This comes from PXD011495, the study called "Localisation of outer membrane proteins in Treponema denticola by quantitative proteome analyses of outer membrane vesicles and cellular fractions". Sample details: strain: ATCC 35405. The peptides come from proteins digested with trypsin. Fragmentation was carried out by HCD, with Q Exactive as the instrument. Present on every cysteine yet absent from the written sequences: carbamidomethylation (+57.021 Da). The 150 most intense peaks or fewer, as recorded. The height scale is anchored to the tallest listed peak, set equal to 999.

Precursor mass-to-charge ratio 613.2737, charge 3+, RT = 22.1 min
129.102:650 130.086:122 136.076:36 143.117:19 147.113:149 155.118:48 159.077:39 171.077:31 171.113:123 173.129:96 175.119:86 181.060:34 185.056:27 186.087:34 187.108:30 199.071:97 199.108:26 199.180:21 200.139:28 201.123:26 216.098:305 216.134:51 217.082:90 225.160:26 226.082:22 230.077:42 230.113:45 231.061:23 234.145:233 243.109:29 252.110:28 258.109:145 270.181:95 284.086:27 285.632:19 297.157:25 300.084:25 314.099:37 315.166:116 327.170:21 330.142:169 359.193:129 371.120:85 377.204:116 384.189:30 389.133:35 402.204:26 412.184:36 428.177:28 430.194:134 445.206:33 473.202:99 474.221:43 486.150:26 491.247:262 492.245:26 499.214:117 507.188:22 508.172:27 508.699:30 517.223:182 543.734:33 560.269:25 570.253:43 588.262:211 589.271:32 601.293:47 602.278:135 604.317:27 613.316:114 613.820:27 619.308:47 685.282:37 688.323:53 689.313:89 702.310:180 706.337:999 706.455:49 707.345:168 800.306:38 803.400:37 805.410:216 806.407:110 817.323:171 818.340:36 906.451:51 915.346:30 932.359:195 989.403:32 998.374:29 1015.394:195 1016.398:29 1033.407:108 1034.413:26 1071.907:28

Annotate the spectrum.
147.11 [y1 +K], 234.15 [y2 +S], 377.20 [y3 +E(me)], 491.25 [y4 +N], 619.31 [y5 +Q], 706.34 [y6 +S], 805.41 [y7 +V], 906.45 [y8 +T], 200.14 [b2 +KA], 315.17 [b3 +D], 430.19 [b4 +D], 517.22 [b5 +S], 588.26 [b6 +A], 702.31 [b7 +N], 817.32 [b8 +D], 932.36 [b9 +D], 1033.41 [b10 +T], 129.10 [y1-H2O], 130.09 [y1-NH3], 216.13 [y2-H2O], 359.19 [y3-H2O], 474.22 [y4-NH3], 601.29 [y5-H2O], 602.28 [y5-NH3], 688.32 [y6-H2O], 689.31 [y6-NH3], 297.16 [b3-H2O], 412.18 [b4-H2O], 499.21 [b5-H2O], 570.25 [b6-H2O], 285.63 [b6-H2O++], 685.28 [b7-NH3], 800.31 [b8-NH3], 1015.39 [b10-H2O], 508.70 [b10-NH3++], 560.27 [a6], 159.08 [SA internal], 173.13 [TV-CO internal], 186.09 [AN internal], 187.11 [VS internal], 199.07 [DT-H2O internal], 201.12 [TV internal], 216.10 [SQ internal], 217.08 [DT internal], 230.08 [ND internal], 230.11 [NE(me)-CO internal], 231.06 [DD internal], 243.11 [QN internal], 258.11 [NE(me) internal], 330.14 [SQN internal], 389.13 [ADDS internal], 473.20 [SQNE(me) internal], 589.27 [b6 13C], 707.35 [y6 13C], 806.41 [y7 13C], 1016.40 [b10-H2O 13C], 1034.41 [b10 13C]

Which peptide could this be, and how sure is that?
KADDSANDDTVSQNE(me)SK
Match probability: 0.90